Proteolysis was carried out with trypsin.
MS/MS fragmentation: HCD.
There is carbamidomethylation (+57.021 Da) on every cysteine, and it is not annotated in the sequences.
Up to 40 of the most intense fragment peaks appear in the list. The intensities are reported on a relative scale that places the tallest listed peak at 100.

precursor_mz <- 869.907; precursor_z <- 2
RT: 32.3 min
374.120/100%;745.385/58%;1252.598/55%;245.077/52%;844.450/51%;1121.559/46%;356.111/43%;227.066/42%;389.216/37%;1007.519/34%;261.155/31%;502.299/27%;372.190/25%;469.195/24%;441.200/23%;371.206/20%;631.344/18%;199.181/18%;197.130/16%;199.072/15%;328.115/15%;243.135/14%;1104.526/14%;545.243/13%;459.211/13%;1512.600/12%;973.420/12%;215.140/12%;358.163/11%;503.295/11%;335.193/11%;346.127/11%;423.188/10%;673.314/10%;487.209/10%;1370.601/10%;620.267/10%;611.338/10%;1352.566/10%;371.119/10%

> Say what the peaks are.
261.155 [y2 +NK], 389.216 [y3 +Q], 502.299 [y4 +I], 631.344 [y5 +E], 745.385 [y6 +N], 844.450 [y7 +V], 1007.519 [y8 +Y], 1121.559 [y9 +N], 1252.598 [y10 +M], 245.077 [b2 +ED], 374.120 [b3 +E], 487.209 [b4 +I], 371.206 [y3-H2O], 372.190 [y3-NH3], 1104.526 [y9-NH3], 227.066 [b2-H2O], 356.111 [b3-H2O], 469.195 [b4-H2O], 346.127 [a3], 459.211 [a4], 215.140 [internal EI-CO], 243.135 [internal EI], 358.163 [internal DEI]

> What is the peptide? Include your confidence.
EDEIMNYVNEIQNK, 99%

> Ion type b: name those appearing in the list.
b2, b3 and b4.

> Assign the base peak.
m/z 374.120 is labelled b3, which refers to the first 3 residues (EDE), charge 1+.

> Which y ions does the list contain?
y2, y3, y4, y5, y6, y7, y8, y9 and y10.

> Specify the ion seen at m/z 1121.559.
m/z 1121.559 is labelled y9, which refers to the last 9 residues (NYVNEIQNK), charge 1+.